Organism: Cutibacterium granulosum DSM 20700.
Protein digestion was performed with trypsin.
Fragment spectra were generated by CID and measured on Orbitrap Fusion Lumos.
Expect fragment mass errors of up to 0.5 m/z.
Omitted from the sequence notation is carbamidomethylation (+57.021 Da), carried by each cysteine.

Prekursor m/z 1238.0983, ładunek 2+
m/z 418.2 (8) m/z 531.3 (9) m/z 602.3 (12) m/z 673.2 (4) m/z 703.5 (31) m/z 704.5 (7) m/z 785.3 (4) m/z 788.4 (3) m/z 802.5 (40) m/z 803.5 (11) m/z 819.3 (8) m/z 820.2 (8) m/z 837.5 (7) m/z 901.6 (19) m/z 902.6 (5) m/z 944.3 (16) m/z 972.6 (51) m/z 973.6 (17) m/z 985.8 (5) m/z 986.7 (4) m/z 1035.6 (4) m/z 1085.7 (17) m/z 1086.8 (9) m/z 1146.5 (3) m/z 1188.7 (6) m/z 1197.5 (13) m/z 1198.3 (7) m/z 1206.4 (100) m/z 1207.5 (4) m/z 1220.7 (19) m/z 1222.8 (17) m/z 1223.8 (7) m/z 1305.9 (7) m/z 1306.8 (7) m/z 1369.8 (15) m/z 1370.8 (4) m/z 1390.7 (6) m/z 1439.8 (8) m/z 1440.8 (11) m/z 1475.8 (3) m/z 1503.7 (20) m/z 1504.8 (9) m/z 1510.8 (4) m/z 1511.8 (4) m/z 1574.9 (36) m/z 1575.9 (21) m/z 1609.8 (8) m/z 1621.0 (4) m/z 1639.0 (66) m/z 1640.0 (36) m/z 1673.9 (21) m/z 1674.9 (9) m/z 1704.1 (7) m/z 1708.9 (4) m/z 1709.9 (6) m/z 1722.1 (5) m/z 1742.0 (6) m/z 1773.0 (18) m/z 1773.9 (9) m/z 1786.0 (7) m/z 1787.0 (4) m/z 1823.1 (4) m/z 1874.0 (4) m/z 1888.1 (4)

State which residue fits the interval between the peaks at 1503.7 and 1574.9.
Spacing 71.2 -> alanine (A), residue mass 71.0.

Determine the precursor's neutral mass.
A neutral mass of 2474.182 Da follows from (m/z − 1.00728) × 2.

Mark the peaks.
y15+ = 1639.0; y9+ = 972.6; y7+ = 802.5; y15+ 13C = 1640.0; b15+ = 1574.9; y6+ = 703.5; b15+ 13C = 1575.9; b16+ = 1673.9; b14+ = 1503.7; y8+ = 901.6; b17+ = 1773.0; y10+ = 1085.7; y11+ = 1222.8; y9+ 13C = 973.6; y17++ = 944.3; y12+ = 1369.8; y5+ = 602.3; y7+ 13C = 803.5; y13+ = 1440.8; y4+ = 531.3; b16+ 13C = 1674.9; y10+ 13C = 1086.8; b17+ 13C = 1773.9; b14+ 13C = 1504.8; y15++ or b8-NH3+ = 820.2; b8-H2O+ = 819.3; y3+ = 418.2; y6+ 13C = 704.5; y16+ = 1786.0; y11+ 13C = 1223.8; b8+ = 837.5; b13+ = 1390.7; y8+ 13C = 902.6; y12+ 13C = 1370.8; y16+ 13C = 1787.0; b7-NH3+ = 673.2; y15-H2O+ = 1621.0; b18+ = 1874.0; b10+ = 1035.6; a14+ = 1475.8

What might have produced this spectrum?
1) GQSSNDTFPTAM(ox)HIAVVTAINER | 99%

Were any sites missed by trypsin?
No missed cleavages.

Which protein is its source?
Fumarate hydratase class II (fumC, U1FE75), residues 139 to 161.

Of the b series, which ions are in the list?
b8, b10, b13, b14, b15, b16, b17 and b18.